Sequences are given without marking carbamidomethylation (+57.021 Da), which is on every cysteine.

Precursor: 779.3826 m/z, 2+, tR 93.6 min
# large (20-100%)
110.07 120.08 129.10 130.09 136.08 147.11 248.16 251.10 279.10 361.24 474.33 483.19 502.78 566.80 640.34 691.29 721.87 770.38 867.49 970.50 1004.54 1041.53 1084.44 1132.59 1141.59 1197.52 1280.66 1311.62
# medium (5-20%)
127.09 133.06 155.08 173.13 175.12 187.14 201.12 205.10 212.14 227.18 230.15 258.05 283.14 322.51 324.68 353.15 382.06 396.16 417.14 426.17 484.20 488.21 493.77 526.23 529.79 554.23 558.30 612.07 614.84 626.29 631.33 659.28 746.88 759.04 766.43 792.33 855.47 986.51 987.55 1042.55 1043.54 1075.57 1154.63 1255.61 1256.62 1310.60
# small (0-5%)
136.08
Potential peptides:
1. DYFGAHTYELLTK, 0.99
Mods: none; Molecular formula: C73H104N16O22; Theoretical neutral mass: 1556.7511 Da; Precursor mass error: -0.3 ppm; Share of listed intensity explained: 70%; Cleavages seen: 11 of 12; Source protein: 6-phosphogluconate dehydrogenase, decarboxylating (Pgd, Q9DCD0); Protein positions: 448-460
Fragment matches:
y1+	147.11
y2+	248.16
y3+	361.24
y4+	474.33
y6+	766.43
y7+	867.49
y8+	1004.54
y8++	502.78
y9+	1075.57
y10+	1132.59
y10++	566.80
y11++	640.34
y12++	721.87
b2+	279.10
b3+	426.17
b4+	483.19
b5+	554.23
b6+	691.29
b7+	792.33
b9+	1084.44
b10+	1197.52
b11+	1310.60
y1-H2O+	129.10
y1-NH3+	130.09
y2-H2O+	230.15
y8-H2O++	493.77
y10-NH3++	558.30
y11-H2O++	631.33
a2+	251.10
a5+	526.23
precursor-H2O++	770.38
internal FG	205.10
internal LL	227.18
immonium H	110.07
immonium F	120.08
immonium Y	136.08

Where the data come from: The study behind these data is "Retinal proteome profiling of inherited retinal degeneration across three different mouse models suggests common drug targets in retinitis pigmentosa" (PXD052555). Sampled organism(s): Mus musculus. Digest: trypsin. These are HCD spectra acquired on Q Exactive.